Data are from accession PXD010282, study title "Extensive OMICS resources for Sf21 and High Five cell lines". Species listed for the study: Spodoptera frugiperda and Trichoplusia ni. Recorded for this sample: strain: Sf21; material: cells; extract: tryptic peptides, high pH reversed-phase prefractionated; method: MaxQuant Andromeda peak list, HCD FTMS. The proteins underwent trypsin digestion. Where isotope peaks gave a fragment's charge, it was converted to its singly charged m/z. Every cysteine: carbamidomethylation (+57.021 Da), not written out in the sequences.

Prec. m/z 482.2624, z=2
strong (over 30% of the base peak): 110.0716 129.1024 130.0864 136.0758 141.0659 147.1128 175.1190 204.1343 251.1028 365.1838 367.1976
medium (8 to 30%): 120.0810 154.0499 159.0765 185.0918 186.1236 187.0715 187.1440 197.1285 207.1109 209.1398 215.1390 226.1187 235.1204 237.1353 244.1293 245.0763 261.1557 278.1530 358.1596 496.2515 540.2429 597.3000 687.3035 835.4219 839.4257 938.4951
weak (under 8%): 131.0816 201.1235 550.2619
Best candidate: KDELLSMK (98%)
Modifications: none; Molecular formula: C41H74N10O14S; Calculated mass: 962.5107 Da; Precursor mass error: -0.4 ppm; Intensity explained: 35%; Cleavages seen: 5 of 7; Precursor neutral mass: 962.510 Da
What each peak is: y1-H2O+ (129.1024); y1+ (147.1128); y1-NH3+ (130.0864); y3+ (365.1838); internal-DEL (358.1596); y7+ (835.4219); b4-NH3++ (235.1204); b2-H2O+ (226.1187); y2+ (278.1530); b2+ (244.1293)